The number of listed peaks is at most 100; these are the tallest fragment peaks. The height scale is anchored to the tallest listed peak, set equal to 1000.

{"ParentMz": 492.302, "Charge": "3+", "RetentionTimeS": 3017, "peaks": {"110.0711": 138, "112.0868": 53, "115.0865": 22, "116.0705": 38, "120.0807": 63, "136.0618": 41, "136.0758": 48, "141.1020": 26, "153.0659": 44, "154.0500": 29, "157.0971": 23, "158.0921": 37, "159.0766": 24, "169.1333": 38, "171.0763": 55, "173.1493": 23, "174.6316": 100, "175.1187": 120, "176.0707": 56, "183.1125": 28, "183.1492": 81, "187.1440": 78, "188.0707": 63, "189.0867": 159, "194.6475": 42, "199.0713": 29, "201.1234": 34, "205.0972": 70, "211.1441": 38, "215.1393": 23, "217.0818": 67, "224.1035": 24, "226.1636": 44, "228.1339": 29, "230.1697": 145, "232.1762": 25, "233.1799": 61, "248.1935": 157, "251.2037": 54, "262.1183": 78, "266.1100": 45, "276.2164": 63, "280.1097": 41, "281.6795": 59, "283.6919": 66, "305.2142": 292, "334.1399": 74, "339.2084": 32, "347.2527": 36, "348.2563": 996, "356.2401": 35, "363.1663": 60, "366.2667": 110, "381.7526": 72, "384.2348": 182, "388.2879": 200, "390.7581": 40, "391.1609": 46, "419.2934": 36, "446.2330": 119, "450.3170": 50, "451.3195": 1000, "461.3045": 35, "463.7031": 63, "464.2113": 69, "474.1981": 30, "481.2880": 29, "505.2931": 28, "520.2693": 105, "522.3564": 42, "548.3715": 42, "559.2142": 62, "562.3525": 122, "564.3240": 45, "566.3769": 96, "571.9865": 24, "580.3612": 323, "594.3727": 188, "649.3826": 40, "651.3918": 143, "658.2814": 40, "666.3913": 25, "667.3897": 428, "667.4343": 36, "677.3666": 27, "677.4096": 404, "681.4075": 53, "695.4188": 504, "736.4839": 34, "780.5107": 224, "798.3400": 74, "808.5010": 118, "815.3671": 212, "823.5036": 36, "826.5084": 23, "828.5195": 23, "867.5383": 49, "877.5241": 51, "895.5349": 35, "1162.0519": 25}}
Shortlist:
- [TMTpro]-SFRLSEK[TMTpro] - 50%
- [TMTpro]-RHPLSEK[TMTpro] - 5%
- another sequence or form - 45%
The evidence is split between these peptides.
Annotation (best match): 112.09: immonium R-NH3 | 120.08: immonium F | 226.16: y1^2+ | 281.68: y2-H2O^2+ | 305.21: tag ion | 339.21: b3-H2O^2+ | 451.32: y1 | 562.35: y2-H2O | 580.36: y2 | 649.38: y3-H2O | 667.39: y3 | 677.41: b3-H2O | 695.42: b3 | 808.50: b4 | 867.54: a5 | 877.52: b5-H2O | 895.53: b5

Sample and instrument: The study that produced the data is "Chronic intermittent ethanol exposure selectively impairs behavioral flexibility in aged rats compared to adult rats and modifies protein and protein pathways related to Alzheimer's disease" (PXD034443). The sample derives from Rattus norvegicus. Sample details: material: hippocampus; time: aged (70 weeks old at start); extract: phosphopeptide enrichment; tmt mix: ethanol gavage and water gavage rats; fraction: 5. Cleavage enzyme: trypsin. Spectra were acquired on Q Exactive HF.